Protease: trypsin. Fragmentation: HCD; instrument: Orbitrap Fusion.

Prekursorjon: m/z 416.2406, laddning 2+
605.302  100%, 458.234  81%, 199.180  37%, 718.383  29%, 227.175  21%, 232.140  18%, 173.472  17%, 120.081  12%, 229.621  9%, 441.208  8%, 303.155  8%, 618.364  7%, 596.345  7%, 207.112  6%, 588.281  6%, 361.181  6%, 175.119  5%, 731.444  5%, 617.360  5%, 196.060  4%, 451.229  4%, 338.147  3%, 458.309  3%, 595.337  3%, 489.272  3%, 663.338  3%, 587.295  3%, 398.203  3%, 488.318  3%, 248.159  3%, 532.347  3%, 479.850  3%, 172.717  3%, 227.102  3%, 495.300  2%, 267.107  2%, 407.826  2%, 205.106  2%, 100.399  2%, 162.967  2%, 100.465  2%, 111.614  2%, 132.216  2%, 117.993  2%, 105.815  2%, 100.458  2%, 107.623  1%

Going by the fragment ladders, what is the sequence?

A precursor at m/z 416.2406 with charge 2+ means a neutral mass of 830.467 Da.

The y series goes from the C-terminus, and its starting value is water plus a proton (19.018):
y1 175.119: +156.101 = R
y2 232.140: +57.021 = G
y3 361.181: +129.041 = E
y4 458.234: +97.053 = P
y5 605.302: +147.068 = F
y6 718.383: +113.081 = L/I
From the last y ion to the whole peptide (MH+): 113.09 = L/I

The matching peptide is ILFPEGR; 830.465 Da is its calculated mass. These steps cannot tell L from I.

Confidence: confident
Peak labels:
120.081 Imm-F
175.119 y1
199.180 a2
227.102 PE internal
227.175 b2
229.621 y4^2
232.140 y2
303.155 y5^2
361.181 y3
441.208 y4-NH3
458.234 y4
587.295 y5-H2O
588.281 y5-NH3
605.302 y5
718.383 y6